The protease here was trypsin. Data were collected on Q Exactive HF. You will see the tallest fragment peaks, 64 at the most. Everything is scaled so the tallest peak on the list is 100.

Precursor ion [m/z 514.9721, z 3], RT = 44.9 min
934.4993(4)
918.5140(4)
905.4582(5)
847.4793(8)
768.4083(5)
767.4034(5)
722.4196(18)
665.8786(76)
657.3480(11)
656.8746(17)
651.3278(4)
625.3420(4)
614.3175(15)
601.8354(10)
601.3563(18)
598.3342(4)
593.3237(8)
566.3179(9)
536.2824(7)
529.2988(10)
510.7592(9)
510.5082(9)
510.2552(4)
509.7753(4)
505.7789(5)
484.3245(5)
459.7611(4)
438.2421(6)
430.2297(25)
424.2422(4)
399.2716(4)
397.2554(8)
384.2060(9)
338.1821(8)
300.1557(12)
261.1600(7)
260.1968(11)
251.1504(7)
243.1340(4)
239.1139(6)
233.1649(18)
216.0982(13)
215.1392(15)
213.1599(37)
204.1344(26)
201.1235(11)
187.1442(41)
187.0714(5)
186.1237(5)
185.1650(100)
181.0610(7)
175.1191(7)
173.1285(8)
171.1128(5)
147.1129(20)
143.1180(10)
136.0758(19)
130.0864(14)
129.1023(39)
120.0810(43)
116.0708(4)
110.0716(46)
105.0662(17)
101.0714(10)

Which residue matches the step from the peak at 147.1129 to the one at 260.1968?
The step is 113.0839; leucine or isoleucine (L/I) has residue mass 113.0841 and matches it.

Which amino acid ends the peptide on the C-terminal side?
Lysine, written K.

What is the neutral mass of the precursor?
Evaluating 3 × (m/z − 1.00728) gives 1541.894 Da.

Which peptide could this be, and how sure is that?
VIEGILAHEAIHIK (prob. 0.99)

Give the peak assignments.
Imm-H (110.07), y1-H2O+ (129.10), y1-NH3+ (130.09), int GI-CO (143.12), y1+ (147.11), int GI (171.11), a2+ (185.17), int EG (187.07), b2+ (213.16), int IE-CO (215.14), int IE (243.13), int IH (251.15), y2+ (260.20), int IEG (300.16), y3+ (397.26), y7++ (424.24), y8++ (459.76), y11++ (601.36), y12-H2O++ (656.87), y12++ (665.88), y13++ (722.42), y7+ (847.48), y8+ (918.51)

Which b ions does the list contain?
b2.

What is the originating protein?
Putative membrane metalloprotease YxkI (yxkI, P94362), residues 382 to 395.

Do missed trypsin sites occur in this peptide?
The peptide contains none.